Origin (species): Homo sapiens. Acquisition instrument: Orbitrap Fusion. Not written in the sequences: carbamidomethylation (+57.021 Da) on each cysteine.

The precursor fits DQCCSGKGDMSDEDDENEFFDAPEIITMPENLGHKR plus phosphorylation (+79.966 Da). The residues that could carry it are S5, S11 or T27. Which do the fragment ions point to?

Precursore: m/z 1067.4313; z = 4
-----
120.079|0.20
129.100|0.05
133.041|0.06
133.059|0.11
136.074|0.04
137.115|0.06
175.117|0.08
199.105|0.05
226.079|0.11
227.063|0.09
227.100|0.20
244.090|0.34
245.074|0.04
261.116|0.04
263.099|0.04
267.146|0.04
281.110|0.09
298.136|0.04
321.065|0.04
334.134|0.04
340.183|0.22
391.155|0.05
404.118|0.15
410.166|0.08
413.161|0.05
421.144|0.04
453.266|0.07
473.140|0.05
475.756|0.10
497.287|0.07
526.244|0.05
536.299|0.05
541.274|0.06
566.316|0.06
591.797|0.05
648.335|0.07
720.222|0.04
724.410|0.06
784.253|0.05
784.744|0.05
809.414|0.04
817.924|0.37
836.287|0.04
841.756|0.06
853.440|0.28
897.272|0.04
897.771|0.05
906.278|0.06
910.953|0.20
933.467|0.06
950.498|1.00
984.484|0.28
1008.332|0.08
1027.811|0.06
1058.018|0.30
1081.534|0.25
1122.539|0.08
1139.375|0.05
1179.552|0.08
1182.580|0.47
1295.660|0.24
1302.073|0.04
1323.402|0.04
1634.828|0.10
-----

The modification resides on S11; written in full, DQCCSGKGDMS[Phospho]DEDDENEFFDAPEIITMPENLGHKR. Agreement with b7 at 836.287, b9 at 1008.332 and b10 at 1139.375 is found for S11 but not for S5. Evidence: y14^2 at 817.924, y18^2 at 1058.018 and y10 at 1182.580. Fits S11. Does not fit T27.

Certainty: fairly high, 95%
Fragment matches: 175.12 y1 | 497.29 y4 | 724.41 y6 | 853.44 y7 | 950.50 y8 | 475.76 y8^2 | 1081.53 y9 | 541.27 y9^2 | 1182.58 y10 | 591.80 y10^2 | 1295.66 y11 | 648.34 y11^2 | 1634.83 y14 | 817.92 y14^2 | 910.95 y16^2 | 984.48 y17^2 | 1058.02 y18^2 | 1122.54 y19^2 | 1179.55 y20^2 | 244.09 b2 | 404.12 b3 | 836.29 b7 | 1008.33 b9 | 1139.38 b10 | 933.47 y8-17 | 809.41 y14-17^2 | 226.08 b2-18 | 227.06 b2-17 | 1323.40 b12-98 | 784.25 b14-98^2 | 841.76 b15-98^2 | 906.28 b16-98^2 | 1027.81 b18-98^2 | 199.11 internal PE-28 | 227.10 internal PE | 245.07 internal DE | 263.10 internal FD | 298.14 internal APE | 321.07 internal CC | 334.13 internal FDA | 340.18 internal PEI | 391.16 internal NEF | 410.17 internal FFD | 413.16 internal DAPE | 453.27 internal PEII | 120.08 F immonium | 133.04 C(cam) immonium | 784.74 b14-98^2 isotope